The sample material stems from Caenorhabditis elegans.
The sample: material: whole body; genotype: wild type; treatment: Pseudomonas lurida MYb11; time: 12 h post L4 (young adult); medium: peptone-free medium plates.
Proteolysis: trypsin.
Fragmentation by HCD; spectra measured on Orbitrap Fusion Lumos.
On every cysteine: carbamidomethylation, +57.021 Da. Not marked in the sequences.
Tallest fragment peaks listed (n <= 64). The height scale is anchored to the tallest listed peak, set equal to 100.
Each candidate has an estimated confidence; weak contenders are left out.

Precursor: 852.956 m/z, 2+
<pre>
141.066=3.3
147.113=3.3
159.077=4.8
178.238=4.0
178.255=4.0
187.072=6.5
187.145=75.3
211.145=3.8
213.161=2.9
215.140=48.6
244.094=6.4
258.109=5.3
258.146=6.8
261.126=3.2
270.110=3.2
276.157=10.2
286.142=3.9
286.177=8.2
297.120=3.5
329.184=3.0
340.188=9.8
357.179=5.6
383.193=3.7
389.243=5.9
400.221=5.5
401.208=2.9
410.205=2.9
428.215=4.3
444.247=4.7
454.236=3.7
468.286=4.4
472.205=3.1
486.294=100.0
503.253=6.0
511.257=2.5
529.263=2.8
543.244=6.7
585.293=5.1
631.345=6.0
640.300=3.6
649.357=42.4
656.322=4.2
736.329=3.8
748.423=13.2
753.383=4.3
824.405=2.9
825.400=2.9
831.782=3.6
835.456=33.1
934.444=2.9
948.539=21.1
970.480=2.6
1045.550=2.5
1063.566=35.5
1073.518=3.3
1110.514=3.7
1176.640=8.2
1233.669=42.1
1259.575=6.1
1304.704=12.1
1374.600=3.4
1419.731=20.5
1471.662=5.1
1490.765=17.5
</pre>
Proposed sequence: TLAN(deam)AGLDLSVYPLEK (very strong)
Formula: C77H125N17O26
Calculated monoisotopic mass: 1703.8982 Da
Intensity explained: 84%
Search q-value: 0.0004
Organism: Caenorhabditis elegans
Measured neutral mass: 1703.897 Da
Order taken from the database: T1-L2
Assigned peaks: 147.113 = y1; 159.077 = internal AN(deam)-28; 187.072 = internal AN(deam); 187.145 = a2; 211.145 = internal PL; 215.140 = b2; 244.094 = internal N(deam)AG; 258.109 = internal AN(deam)A; 258.146 = y2-18; 261.126 = internal YP; 276.157 = y2; 286.142 = internal GLD; 286.177 = b3; 340.188 = internal PLE; 357.179 = internal N(deam)AGL; 383.193 = b4-18; 389.243 = y3; 401.208 = b4; 454.236 = b5-18; 468.286 = y4-18; 486.294 = y4; 503.253 = internal YPLE; 511.257 = b6-18; 529.263 = b6; 631.345 = y5-18; 649.357 = y5; 748.423 = y6; 835.456 = y7; 948.539 = y8; 1045.550 = y9-18; 1063.566 = y9; 1176.640 = y10; 1233.669 = y11; 1304.704 = y12; 1419.731 = y13; 1490.765 = y14